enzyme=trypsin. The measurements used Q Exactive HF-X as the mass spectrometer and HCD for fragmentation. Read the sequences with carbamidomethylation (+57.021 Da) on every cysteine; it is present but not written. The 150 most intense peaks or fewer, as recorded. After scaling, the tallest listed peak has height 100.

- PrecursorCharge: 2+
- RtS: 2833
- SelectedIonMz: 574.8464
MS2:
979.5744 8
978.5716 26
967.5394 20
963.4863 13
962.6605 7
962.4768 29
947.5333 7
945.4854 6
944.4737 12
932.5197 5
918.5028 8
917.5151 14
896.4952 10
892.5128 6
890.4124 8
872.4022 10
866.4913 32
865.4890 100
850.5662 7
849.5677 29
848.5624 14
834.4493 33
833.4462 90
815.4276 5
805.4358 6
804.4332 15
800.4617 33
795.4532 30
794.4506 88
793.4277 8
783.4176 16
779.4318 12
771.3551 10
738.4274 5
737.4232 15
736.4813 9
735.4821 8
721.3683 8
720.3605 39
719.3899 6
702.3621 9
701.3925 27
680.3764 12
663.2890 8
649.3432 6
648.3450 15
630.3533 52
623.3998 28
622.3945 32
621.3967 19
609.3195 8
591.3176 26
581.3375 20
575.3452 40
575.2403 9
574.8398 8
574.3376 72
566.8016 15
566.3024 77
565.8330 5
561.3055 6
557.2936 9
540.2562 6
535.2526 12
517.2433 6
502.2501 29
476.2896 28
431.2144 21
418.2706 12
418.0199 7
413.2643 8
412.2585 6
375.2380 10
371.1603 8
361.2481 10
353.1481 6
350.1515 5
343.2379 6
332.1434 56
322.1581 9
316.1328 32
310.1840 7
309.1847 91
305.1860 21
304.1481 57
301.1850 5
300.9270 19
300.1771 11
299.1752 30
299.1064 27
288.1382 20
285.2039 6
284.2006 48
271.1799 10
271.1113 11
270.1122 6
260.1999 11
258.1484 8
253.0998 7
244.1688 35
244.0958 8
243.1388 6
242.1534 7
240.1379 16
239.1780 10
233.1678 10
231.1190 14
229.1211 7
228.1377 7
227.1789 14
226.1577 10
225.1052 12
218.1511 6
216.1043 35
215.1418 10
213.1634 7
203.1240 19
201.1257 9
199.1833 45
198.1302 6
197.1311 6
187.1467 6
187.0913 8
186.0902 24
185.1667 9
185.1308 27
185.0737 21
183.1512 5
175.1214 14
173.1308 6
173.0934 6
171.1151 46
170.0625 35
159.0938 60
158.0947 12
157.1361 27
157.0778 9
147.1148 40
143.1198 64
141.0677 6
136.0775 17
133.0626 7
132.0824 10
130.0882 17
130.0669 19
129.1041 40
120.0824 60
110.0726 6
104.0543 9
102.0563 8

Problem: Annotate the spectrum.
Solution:
147.11	y_1
218.15	y_2
305.19	y_3
418.27	y_4
581.34	y_5
737.42	y_7
794.45	y_8
865.49	y_9
978.57	y_10
171.12	b_2
284.20	b_3
412.26	b_5
129.10	y_1-H2O
130.09	y_1-NH3
201.13	y_2-NH3
143.12	a_2
186.09	internal AGG
242.15	internal IAG
299.18	internal IAGG
136.08	immonium Y
187.09	internal AGG isotope
285.20	b_3 isotope
300.18	internal IAGG isotope
738.43	y_7 isotope
795.45	y_8 isotope
866.49	y_9 isotope
979.57	y_10 isotope

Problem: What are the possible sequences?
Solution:
- GIIAGGVYLSAK	secure

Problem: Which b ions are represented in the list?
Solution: b2, b3 and b5.